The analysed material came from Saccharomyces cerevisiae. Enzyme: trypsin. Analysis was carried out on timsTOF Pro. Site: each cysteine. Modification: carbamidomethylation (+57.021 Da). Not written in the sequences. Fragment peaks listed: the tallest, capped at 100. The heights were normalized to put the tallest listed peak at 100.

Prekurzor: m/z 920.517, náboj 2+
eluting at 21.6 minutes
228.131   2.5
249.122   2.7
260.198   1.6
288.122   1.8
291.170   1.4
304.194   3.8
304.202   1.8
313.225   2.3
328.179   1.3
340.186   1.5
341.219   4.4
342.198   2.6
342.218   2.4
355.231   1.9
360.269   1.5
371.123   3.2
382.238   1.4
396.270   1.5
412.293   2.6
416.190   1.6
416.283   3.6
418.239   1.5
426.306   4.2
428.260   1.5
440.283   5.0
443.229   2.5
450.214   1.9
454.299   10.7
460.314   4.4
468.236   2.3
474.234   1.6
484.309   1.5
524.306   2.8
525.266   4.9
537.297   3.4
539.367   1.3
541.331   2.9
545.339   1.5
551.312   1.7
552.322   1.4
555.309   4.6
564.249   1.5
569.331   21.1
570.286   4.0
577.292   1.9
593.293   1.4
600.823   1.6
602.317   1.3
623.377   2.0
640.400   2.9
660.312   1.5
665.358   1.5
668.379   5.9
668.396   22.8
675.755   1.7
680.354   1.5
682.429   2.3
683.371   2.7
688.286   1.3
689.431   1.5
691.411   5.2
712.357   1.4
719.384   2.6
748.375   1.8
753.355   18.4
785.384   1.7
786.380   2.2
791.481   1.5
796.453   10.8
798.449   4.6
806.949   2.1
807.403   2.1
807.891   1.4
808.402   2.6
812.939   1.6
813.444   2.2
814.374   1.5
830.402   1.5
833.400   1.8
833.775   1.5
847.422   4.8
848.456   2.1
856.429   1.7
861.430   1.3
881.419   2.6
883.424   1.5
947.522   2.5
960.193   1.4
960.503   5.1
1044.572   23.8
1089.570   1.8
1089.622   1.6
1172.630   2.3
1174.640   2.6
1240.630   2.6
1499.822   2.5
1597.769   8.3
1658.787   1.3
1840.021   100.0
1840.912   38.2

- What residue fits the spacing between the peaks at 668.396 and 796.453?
  The two peaks differ by 128.057; this matches glutamine (Q), residue mass 128.059.

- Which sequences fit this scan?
  VGALLDVQPVCEVTVIK, 0.99

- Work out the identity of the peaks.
  228.131 (b3), 260.198 (y2), 313.225 (a4), 341.219 (b4), 355.231 (internal-GALL), 426.306 (a5), 454.299 (b5), 460.314 (y4), 541.331 (a6), 551.312 (b6-H2O), 569.331 (b6), 640.400 (a7), 668.396 (b7), 796.453 (b8), 798.449 (y14-NH3(2+)), 806.949 (y14(2+)), 848.456 (y7), 947.522 (y8), 1044.572 (y9), 1172.630 (y10), 1499.822 (y13), 1840.021 (p)
Looks chimeric with: INLVDYELQPMGSFSK/2 at m/z 920.96, with 440.283 (b4), 525.266 (y5), 555.309 (b5), 753.355 (y7), 847.422 (b7), 881.419 (y8), 960.503 (b8)